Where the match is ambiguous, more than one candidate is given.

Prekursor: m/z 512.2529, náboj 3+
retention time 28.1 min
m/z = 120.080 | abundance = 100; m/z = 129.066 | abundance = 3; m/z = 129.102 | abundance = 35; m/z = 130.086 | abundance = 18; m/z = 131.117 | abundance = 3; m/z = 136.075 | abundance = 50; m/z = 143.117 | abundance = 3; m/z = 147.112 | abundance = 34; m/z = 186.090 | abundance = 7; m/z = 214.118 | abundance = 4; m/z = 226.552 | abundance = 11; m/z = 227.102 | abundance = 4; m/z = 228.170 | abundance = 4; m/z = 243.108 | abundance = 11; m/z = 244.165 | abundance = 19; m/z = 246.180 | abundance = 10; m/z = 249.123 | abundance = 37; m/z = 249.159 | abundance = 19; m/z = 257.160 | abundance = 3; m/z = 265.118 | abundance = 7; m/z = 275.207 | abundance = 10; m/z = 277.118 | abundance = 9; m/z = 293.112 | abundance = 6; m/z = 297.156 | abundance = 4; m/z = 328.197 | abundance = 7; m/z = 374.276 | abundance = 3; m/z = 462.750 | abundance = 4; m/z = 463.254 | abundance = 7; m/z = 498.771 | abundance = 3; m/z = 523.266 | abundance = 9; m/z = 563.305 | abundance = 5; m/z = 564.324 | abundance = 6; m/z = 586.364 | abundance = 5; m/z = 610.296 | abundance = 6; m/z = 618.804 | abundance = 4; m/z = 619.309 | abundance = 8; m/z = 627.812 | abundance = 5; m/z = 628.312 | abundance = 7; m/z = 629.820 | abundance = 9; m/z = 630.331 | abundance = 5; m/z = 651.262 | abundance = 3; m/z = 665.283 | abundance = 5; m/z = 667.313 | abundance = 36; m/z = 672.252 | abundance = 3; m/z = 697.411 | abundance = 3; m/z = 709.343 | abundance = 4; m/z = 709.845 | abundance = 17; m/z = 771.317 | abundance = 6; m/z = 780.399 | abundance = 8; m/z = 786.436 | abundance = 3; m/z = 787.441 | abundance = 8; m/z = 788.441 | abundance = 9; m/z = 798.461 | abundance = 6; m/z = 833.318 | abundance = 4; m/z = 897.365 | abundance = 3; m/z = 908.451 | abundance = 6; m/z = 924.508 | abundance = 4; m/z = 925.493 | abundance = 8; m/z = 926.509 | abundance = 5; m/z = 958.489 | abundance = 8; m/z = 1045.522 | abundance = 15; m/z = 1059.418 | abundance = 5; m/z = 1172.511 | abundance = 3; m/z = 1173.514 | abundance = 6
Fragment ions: 147.112: y1 +K; 275.207: y2 +K; 374.276: y3 +V; 697.411: y5 +WH; 798.461: y6 +T; 958.489: y7 +C[Carbamidomethyl]; 1045.522: y8 +S; 523.266: y8++; 629.820: y11++ +GGV; 277.118: b2 +FE; 129.102: y1-H2O; 130.086: y1-NH3; 249.123: a2; 214.118: int. GGV; 120.080: imm. F
Best hit: FEGGVSC[Carbamidomethyl]TWHVKK (0.99)
Chemical formula: C69H103N19O19S
Mass error: -1.9 ppm
Intensity explained: 44%
Cleavages seen: 8 of 12
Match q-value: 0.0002
Species: Fervidobacterium pennivorans
Precursor neutral mass: 1533.737 Da
Residues whose order the peaks leave open: F1-E2, G3-V5, W9-H10
Likely interfering peptide: AGGGIGSNFSR, 2+, precursor 511.75. Ions: 129.066: b2; 243.108: b4; 610.296: y5; 667.313: y6; 780.399: y7

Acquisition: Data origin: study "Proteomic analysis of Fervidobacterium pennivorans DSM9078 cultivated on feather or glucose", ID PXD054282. The sample material stems from Fervidobacterium pennivorans DSM 9078. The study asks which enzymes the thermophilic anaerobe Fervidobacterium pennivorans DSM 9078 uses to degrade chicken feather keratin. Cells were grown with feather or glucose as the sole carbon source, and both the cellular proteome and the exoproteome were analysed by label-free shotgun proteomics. Conditions of this sample: strain: DSM 9078; genome: CP003260. Digest: trypsin. MS used: Orbitrap Exploris 480.